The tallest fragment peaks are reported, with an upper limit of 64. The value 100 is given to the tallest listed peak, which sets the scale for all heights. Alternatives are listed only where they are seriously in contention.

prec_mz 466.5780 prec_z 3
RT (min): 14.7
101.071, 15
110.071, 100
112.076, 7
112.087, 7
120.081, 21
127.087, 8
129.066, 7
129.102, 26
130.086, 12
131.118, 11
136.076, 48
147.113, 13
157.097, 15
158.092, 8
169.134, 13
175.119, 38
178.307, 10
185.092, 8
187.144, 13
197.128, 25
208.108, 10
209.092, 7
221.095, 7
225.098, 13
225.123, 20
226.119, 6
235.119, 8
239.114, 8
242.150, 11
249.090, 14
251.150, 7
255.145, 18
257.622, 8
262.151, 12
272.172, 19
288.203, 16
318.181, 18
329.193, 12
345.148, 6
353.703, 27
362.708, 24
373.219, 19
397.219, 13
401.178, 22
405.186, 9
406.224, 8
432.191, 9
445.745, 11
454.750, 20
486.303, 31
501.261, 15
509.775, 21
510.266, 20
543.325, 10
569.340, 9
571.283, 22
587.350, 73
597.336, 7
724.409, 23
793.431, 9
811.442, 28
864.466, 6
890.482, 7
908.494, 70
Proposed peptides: {"M(+15.99)TLQPSHTITPR": "secure"}
PTMs: oxidation on M1
Molecular formula: C59H100N18O19S
Intensity explained: 60%
Bonds covered: 9 of 11
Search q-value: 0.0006
Protein: VWFD domain-containing protein (O3P69_005901, A0AAW0U7J7)
Neutral mass: 1396.712 Da
Peak identities:
| m/z | ion |
|---|---|
| 101.07 | imm Q |
| 110.07 | imm H |
| 112.09 | imm R-NH3 |
| 158.09 | y1-NH3+ |
| 175.12 | y1+ |
| 185.09 | b2-CH4SO+ |
| 221.10 | a2+ |
| 225.10 | int SH |
| 226.12 | int QP |
| 239.11 | int HT |
| 242.15 | int LQ |
| 249.09 | b2+ |
| 255.15 | y2-NH3+ |
| 272.17 | y2+ |
| 353.70 | y6-H2O++ |
| 362.71 | y6++ |
| 373.22 | y3+ |
| 397.22 | y7-H2O++ |
| 406.22 | y7++ |
| 445.75 | y8-H2O++ |
| 454.75 | y8++ |
| 486.30 | y4+ |
| 509.78 | y9-H2O++ |
| 510.27 | y9-NH3++ |
| 569.34 | y5-H2O+ |
| 587.35 | y5+ |
| 724.41 | y6+ |
| 793.43 | y7-H2O+ |
| 811.44 | y7+ |
| 890.48 | y8-H2O+ |
| 908.49 | y8+ |

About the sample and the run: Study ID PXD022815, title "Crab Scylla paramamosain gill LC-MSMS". The sample originates from Scylla paramamosain. Proteins were subjected to digestion with trypsin. The measurements used Orbitrap Fusion Lumos as the mass spectrometer and HCD for fragmentation.